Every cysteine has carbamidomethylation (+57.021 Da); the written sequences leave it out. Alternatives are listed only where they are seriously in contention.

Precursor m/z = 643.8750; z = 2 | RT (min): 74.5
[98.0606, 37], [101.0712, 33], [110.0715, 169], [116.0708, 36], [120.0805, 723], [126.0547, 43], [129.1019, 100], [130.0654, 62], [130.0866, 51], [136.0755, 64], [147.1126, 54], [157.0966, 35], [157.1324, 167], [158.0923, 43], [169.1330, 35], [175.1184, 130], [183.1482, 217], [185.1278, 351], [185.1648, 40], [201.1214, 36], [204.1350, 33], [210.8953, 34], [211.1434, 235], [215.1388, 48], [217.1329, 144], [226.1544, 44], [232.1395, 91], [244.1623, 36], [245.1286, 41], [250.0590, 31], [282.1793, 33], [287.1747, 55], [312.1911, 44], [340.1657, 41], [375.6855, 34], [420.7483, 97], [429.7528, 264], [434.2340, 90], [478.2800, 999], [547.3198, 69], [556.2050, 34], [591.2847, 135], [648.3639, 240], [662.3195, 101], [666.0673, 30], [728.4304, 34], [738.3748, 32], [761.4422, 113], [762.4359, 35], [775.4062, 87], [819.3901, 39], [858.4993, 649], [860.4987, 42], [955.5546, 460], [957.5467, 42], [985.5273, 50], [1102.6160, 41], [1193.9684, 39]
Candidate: IAFPPLTLTSAR
Assignment confidence: confident
Mods: none; Error: -3.1 ppm; Explained intensity: 73%; Bond coverage: 8 of 11; From protein: Bifunctional deaminase-reductase domain protein (NITMOv2_0929, A0A0K2G8S9); Protein positions: 156-167; Order not fixed by the main ion series: I1-A2, T9-A11
Ion assignments: y9++ (478.2800), immonium F (120.0805), y8 (858.4993), y9 (955.5546), b2 (185.1278), y8++ (429.7528), y6 (648.3639), internal PL (211.1434), internal PL-CO (183.1482), a2 (157.1324), internal FP-CO (217.1329), y1 (175.1184), y7 (761.4422), y8-H2O++ (420.7483), y4 (434.2340), y5 (547.3198), internal LT (215.1388), internal PLT (312.1911), y1-NH3 (158.0923), internal FP (245.1286), y10 (1102.6160)

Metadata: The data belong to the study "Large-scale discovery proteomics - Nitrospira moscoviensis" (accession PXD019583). The sample derives from Nitrospira moscoviensis. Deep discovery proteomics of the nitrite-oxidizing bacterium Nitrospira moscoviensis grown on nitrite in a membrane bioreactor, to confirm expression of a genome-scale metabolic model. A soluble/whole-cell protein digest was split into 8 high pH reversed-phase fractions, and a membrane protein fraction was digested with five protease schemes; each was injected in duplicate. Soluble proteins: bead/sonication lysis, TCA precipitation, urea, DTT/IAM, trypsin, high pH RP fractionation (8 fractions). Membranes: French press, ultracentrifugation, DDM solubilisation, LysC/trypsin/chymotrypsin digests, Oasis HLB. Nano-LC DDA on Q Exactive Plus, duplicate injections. Conditions of this sample: run type: fraction series; strain: M-1; genome: NZ_CP011801.1; material: cells; medium: NOB mineral salts medium with nitrite; setting: membrane bioreactor, steady state; extract: soluble protein fraction, high pH reversed-phase fractionated; fraction: high pH fraction 8. The peptides result from digestion with trypsin.